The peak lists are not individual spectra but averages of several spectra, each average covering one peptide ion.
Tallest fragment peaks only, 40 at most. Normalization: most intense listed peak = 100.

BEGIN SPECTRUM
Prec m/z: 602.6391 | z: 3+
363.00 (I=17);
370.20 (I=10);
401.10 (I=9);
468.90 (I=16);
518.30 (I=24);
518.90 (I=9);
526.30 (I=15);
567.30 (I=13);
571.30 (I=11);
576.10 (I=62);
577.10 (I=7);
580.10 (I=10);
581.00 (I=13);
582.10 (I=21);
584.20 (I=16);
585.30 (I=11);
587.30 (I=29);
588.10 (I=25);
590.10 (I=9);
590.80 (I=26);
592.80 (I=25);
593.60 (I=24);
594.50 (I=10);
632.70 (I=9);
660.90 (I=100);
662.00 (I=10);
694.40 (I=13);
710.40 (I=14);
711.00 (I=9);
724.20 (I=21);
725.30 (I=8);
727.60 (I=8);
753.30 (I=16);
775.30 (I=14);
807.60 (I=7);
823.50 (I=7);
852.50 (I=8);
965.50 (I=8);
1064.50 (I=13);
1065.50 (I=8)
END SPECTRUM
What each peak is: 370.20 b_3-NH3, 401.10 y_3, 468.90 y_8^2, 518.30 y_9^2, 526.30 b_5-NH3, 576.10 y_10^2, 587.30 y_5, 632.70 y_11^2, 660.90 y_12^2, 694.40 b_13-H2O^2, 710.40 y_13^2, 724.20 y_6, 725.30 y_6 M+1, 753.30 b_7-H2O, 775.30 y_14^2, 807.60 b_15-H2O^2, 823.50 y_7, 965.50 b_9-H2O
Peptide: QEEVGLDVLVHGEPER
Conf.: confident
Modifications: none | Monoisotopic mass: 1804.8955 Da | Explained intensity: 56% | Source protein: Probable 5-methyltetrahydropteroyltriglutamate--homocysteine methyltransferase (met26, Q9UT19)

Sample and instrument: organism=Schizosaccharomyces pombe. MS2 fragmentation method: CID. Fragment m/z values are accurate only to about 0.5.